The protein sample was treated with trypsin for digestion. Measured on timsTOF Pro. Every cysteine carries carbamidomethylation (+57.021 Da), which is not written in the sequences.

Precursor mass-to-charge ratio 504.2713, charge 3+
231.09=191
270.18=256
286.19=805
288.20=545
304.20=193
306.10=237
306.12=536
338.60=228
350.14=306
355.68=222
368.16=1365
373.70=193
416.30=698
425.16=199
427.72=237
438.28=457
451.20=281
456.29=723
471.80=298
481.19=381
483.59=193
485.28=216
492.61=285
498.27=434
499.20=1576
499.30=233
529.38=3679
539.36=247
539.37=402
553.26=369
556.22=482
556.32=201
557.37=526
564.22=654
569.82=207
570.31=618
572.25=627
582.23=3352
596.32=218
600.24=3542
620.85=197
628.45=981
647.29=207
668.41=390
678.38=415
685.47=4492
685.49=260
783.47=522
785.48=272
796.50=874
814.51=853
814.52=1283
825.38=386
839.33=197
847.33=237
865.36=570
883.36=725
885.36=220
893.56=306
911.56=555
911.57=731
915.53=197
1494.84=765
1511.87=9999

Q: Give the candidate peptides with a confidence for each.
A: {"HTEMTPEGVLLRK": "very high, 99%"}

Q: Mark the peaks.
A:
GVL internal: 270.18
y2-NH3: 286.19
b3-H2O: 350.14
b3: 368.16
y3: 416.30
y8^2+: 456.29
b4-H2O: 481.19
p-H2O^3+: 498.27
b4: 499.20
y4: 529.38
a5: 572.25
b5-H2O: 582.23
b5: 600.24
y5: 628.45
y12-H2O^2+: 678.38
y6: 685.47
y7-H2O: 796.50
y7: 814.52
b8-H2O: 865.36
b8: 883.36
y8-H2O: 893.56
y8: 911.56

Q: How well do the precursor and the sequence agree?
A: m/z (calc) = 504.2731; error = -3.5 ppm.

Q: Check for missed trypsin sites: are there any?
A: n = 1; after R12.